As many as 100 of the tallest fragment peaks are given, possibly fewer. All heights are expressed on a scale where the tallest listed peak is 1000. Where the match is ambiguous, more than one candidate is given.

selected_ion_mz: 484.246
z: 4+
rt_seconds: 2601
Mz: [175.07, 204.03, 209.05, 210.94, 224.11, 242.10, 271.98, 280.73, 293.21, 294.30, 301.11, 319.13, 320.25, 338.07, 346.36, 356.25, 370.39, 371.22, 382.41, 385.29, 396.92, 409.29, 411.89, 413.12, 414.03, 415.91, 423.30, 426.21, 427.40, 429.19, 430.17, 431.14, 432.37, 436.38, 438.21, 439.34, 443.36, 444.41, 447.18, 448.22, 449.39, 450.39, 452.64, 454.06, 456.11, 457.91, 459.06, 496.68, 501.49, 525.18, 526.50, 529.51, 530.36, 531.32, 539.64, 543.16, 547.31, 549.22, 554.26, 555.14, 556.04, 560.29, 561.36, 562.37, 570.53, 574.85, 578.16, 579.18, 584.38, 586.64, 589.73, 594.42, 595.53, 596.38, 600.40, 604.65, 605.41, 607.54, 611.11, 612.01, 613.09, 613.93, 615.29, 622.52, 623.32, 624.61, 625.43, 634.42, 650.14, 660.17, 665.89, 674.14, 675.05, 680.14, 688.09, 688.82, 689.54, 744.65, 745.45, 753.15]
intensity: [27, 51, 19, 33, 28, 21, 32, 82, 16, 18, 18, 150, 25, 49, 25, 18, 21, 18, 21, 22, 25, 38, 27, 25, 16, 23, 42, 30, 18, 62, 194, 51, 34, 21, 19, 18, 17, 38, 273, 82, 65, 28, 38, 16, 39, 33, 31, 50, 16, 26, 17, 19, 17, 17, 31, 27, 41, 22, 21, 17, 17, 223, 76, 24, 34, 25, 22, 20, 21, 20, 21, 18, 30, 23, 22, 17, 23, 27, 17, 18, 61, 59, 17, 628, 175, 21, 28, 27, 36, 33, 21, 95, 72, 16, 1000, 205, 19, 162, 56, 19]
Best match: KGQIC[+57.0215]VVHYTGMLQN[+0.9840]GK
Estimated confidence: strong
Modifications: carbamidomethylation on C5 and deamidation on N15
Molecular formula: C83H136N24O25S2
Theoretical neutral mass: 1932.9550 Da
Share of listed intensity explained: 53%
Backbone bonds with an ion: 5 of 16
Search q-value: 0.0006
Residues whose order the peaks leave open: K1-G11, G16-K17
Annotation:
m/z 204.03: y2+
m/z 319.13: y3+
m/z 447.18: y4+
m/z 560.29: y5+
m/z 280.73: y5++
m/z 622.52: b11++
m/z 688.09: b12++
m/z 744.65: b13++
m/z 430.17: y4-NH3+
m/z 674.14: y12++ or y6-NH3+
m/z 431.14: y4-NH3+ iso1
m/z 448.22: y4+ iso1
m/z 561.36: y5+ iso1

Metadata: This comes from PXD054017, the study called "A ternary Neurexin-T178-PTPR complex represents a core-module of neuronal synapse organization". The study covers Mus musculus and Rattus norvegicus. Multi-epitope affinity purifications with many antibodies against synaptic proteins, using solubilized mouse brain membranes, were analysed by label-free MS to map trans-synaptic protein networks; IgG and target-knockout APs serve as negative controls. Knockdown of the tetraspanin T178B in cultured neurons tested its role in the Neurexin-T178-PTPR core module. Sample details: material: brain membrane fraction; treatment: affinity purification with anti-GBRG2; method: Orbitrap Elite, CID top10. Protease used: trypsin. The fragment scans are low resolution (about ±0.5 m/z).